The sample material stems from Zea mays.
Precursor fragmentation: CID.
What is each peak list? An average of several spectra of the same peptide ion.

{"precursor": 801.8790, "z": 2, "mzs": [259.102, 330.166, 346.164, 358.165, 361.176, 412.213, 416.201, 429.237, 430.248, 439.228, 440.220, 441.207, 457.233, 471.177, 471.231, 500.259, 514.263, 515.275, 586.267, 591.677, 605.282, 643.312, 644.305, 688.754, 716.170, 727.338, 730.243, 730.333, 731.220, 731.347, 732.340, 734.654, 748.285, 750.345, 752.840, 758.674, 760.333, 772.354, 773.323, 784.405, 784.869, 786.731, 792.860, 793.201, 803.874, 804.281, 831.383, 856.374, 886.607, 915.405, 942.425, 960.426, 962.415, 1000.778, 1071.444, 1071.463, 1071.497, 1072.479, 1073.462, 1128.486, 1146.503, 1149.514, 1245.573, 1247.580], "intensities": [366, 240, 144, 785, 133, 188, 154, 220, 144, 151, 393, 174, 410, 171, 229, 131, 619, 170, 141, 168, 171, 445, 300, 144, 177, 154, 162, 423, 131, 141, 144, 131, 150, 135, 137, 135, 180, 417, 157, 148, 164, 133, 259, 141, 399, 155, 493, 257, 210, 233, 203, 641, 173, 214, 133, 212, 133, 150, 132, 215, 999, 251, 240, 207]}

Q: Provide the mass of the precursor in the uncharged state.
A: In daltons, 1601.743, from (m/z − 1.00728) × 2.

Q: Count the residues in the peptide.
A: 16 amino acid residues.

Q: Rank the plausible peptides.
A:
- SGNVVWETSEPGGAGR - 99%

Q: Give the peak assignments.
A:
514.263	y6+
730.333	y8+
831.383	y9+
416.201	y9++
1146.503	y11+
1245.573	y12+
259.102	b3+
358.165	b4+
457.233	b5+
643.312	b6+
772.354	b7+
960.426	b9+
1128.486	y11-H2O+
439.228	b5-H2O+
856.374	b8-NH3+
942.425	b9-H2O+
1071.463	b10-H2O+
429.237	a5+
792.860	parent-H2O++
515.275	y6+ isotope
644.305	b6+ isotope
731.347	y8+ isotope
1072.479	b10-H2O+ isotope

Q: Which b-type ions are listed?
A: b3, b4, b5, b6, b7 and b9.